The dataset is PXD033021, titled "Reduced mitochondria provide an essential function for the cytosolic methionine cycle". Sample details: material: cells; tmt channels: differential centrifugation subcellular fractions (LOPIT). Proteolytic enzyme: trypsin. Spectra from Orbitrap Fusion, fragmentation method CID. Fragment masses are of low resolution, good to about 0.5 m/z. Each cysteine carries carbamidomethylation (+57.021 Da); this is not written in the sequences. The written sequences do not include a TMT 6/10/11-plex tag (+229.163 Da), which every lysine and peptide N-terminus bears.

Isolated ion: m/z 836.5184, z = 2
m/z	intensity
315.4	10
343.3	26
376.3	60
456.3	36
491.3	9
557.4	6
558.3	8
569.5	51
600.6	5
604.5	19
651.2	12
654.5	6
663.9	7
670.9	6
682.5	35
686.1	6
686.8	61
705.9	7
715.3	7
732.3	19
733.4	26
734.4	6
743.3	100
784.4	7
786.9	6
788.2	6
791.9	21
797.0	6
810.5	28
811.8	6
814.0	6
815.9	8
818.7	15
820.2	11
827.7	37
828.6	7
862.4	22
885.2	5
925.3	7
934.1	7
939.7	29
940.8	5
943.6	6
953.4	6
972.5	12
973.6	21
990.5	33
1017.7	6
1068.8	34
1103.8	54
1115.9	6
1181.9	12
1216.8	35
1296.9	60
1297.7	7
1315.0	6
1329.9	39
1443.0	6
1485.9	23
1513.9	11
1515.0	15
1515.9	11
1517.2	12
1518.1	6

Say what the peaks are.
376.3 [y1] | 491.3 [y2] | 604.5 [y3] | 733.4 [y4] | 862.4 [y5] | 990.5 [y6] | 1103.8 [y7] | 1216.8 [y8] | 1329.9 [y9] | 343.3 [b1] | 456.3 [b2] | 569.5 [b3] | 682.5 [b4] | 810.5 [b5] | 939.7 [b6] | 1068.8 [b7] | 1181.9 [b8] | 1296.9 [b9] | 972.5 [y6-H2O] | 973.6 [y6-NH3] | 315.4 [a1] | 654.5 [a4] | 827.7 [precursor-H2O²⁺] | 734.4 [y4 isotope] | 940.8 [b6 isotope] | 1297.7 [b9 isotope]

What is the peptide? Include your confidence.
#1 ILLLQEELDK, secure